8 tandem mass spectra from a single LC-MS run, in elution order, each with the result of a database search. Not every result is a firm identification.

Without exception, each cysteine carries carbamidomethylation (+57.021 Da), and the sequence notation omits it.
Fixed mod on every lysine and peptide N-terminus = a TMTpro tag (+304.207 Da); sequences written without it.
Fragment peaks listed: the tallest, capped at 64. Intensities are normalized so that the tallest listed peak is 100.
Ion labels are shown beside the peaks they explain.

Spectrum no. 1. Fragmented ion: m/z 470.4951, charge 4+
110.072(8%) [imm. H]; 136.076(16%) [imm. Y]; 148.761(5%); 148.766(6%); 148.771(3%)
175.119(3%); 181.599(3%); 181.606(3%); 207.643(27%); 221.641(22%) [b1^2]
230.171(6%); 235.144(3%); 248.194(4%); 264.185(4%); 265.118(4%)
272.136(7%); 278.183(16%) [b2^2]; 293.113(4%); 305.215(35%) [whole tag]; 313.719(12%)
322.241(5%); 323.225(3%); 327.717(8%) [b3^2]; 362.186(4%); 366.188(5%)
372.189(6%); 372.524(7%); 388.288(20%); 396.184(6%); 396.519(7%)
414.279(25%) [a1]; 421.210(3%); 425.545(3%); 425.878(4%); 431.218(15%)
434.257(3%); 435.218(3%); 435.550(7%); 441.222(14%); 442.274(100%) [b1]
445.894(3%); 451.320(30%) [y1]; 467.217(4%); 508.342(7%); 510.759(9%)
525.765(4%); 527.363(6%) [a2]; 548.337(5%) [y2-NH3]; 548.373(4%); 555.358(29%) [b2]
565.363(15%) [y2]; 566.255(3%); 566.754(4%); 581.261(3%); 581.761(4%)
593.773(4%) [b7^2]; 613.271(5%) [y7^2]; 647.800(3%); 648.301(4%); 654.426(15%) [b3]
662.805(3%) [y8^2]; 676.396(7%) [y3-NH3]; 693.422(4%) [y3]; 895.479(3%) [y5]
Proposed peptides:
* HLVYESDQNK + a calcium ion in place of two protons (+37.947 Da) (site open) (confidence 90%)

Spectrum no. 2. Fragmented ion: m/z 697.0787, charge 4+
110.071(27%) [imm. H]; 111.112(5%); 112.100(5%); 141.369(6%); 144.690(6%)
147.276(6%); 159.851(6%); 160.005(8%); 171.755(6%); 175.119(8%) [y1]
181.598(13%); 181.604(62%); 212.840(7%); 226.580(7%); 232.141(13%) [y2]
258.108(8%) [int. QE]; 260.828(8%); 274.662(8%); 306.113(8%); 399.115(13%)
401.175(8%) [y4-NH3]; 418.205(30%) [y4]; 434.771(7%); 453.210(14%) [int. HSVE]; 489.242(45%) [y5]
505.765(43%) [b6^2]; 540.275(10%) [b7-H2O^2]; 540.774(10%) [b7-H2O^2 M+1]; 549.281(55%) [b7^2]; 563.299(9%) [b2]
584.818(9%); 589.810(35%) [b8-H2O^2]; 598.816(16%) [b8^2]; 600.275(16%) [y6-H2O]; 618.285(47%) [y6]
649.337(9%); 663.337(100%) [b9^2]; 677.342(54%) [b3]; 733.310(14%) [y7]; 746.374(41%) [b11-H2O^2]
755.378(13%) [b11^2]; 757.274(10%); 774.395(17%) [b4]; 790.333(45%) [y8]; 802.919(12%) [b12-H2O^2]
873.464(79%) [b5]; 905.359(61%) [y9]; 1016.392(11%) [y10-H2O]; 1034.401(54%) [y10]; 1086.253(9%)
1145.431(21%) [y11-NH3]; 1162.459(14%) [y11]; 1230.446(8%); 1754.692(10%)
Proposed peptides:
* EENPVHSVEPSIQEN(+0.98)GDEAGEGR at M+1 (confidence 90%)
Explained intensity: 80%

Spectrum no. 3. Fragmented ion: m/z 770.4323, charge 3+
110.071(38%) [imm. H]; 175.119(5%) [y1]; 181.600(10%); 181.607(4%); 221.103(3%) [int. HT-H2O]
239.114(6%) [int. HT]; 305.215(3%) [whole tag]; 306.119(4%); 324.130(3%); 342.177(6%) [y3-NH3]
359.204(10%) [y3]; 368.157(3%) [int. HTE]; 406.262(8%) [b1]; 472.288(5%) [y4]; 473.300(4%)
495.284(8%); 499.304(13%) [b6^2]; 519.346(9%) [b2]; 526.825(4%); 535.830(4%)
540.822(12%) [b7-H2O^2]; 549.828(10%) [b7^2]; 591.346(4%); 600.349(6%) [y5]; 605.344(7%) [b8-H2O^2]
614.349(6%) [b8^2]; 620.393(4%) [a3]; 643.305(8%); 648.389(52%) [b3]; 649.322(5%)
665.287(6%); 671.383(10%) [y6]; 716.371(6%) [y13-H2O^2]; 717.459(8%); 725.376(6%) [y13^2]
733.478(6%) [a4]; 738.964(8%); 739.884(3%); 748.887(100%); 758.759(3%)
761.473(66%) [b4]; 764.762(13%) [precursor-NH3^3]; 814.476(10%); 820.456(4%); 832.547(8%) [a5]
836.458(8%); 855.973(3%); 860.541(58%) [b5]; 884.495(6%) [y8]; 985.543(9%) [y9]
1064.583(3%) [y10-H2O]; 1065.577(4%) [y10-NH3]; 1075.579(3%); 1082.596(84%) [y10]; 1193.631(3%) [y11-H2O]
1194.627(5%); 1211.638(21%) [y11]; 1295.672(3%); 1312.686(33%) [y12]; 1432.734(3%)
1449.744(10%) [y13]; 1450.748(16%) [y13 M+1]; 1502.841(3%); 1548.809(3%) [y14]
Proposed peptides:
* TIELVHTEPTNVAQLPSR (confidence 99%)
Explained intensity: 71%

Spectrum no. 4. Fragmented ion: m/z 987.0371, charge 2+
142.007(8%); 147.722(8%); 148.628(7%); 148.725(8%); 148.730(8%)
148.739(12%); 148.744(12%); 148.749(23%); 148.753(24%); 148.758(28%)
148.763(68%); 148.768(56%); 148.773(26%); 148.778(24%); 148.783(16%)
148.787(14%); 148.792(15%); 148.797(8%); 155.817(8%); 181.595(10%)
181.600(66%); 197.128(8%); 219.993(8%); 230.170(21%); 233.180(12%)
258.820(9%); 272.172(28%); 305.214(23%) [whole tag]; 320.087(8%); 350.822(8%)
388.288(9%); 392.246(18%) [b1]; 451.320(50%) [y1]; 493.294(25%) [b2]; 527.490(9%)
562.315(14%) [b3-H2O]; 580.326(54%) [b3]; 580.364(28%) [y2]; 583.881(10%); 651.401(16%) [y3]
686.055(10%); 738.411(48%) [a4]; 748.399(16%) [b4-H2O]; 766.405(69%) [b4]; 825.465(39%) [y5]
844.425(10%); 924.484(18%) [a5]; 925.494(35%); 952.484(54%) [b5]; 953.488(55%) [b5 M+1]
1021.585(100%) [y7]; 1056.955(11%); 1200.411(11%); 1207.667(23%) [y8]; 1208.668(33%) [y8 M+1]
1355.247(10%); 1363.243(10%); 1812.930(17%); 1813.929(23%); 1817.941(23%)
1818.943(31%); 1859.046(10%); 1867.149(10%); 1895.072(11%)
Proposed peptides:
* STSWWPVSSAEK (confidence 99%)
Explained intensity: 46%

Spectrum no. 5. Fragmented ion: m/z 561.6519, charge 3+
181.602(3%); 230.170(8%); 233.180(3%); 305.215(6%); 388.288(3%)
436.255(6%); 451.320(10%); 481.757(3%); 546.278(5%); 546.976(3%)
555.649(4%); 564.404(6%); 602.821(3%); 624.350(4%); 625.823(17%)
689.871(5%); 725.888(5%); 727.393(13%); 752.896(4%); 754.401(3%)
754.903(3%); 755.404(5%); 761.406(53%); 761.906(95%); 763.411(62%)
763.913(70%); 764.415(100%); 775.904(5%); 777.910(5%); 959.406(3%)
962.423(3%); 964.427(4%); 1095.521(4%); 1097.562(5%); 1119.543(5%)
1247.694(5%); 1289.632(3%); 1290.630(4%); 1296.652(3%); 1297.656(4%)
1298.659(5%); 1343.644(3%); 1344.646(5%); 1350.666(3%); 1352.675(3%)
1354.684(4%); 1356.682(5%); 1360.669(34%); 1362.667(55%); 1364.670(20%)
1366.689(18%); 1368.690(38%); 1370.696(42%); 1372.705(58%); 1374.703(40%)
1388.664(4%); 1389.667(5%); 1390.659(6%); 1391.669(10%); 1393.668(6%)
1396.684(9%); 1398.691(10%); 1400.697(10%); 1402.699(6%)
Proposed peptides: unidentified

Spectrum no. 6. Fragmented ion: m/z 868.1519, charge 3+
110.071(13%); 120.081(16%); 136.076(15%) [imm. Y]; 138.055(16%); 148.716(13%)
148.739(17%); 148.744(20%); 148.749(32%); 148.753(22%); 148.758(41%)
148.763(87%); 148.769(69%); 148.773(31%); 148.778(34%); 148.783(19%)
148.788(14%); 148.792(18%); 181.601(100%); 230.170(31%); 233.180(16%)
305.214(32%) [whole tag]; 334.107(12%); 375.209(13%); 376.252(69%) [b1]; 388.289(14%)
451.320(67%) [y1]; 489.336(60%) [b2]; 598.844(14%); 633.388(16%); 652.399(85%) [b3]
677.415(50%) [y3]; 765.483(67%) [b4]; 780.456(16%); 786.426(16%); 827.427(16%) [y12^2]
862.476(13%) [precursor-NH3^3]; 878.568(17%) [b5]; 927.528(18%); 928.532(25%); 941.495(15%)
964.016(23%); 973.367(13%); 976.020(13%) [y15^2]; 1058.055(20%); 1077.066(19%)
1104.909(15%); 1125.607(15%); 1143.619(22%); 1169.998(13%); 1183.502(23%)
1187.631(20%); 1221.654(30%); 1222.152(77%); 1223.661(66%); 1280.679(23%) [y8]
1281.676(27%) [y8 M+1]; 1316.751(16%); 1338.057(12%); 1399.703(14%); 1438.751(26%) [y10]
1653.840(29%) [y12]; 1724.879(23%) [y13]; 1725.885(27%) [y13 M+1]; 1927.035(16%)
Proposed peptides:
* ALYLIATNGTPELQNPEK + a sodium ion in place of a proton (+21.982 Da) (site open) (confidence 90%)

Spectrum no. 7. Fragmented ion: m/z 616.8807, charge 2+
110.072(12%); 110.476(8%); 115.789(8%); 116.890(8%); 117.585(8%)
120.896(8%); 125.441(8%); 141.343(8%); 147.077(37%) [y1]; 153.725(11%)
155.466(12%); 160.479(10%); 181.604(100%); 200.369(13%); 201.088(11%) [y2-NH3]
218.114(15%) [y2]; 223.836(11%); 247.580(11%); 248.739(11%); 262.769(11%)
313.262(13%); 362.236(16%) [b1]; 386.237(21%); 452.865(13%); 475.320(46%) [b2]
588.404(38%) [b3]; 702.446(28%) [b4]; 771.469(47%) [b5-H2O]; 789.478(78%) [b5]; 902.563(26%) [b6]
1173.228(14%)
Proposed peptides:
* GIINSILAQ (confidence 99%)
Explained intensity: 52%

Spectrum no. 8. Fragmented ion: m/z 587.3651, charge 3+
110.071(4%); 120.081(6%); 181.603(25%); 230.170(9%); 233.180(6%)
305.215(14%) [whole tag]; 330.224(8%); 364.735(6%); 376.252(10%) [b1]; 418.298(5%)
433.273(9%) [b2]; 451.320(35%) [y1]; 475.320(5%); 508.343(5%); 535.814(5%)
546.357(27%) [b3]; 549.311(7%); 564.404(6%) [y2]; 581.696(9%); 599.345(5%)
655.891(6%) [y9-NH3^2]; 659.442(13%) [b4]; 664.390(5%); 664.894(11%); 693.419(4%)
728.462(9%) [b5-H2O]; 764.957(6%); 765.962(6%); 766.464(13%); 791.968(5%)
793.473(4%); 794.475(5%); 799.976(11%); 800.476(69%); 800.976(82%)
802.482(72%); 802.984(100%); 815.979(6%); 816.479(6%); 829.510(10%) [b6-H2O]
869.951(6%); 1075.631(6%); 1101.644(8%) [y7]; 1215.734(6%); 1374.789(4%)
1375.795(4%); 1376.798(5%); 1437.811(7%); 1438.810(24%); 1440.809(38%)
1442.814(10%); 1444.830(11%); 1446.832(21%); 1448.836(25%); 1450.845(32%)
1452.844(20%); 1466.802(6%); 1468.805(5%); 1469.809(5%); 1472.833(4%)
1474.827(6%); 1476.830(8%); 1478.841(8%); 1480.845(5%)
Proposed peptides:
* AGIISTVEVLK and a sodium ion in place of a proton (+21.982 Da), position not fixed by the fragments (confidence 90%)

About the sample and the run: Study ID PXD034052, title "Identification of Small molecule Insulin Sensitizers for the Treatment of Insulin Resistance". The sample comes from Mus musculus. Reduction, alkylation, SP3 cleanup, trypsin/Lys-C digestion, TMTpro-16plex labelling, pooling, basic pH reverse-phase fractionation (24 fractions, 12 analysed), stage-tip desalting, LC-MS/MS on Orbitrap Eclipse. Sample details: multiplex: pooled TMTpro-16plex channels of mixed experimental conditions. The protein sample was treated with trypsin for digestion. Which instrument and fragmentation? Orbitrap Eclipse and HCD.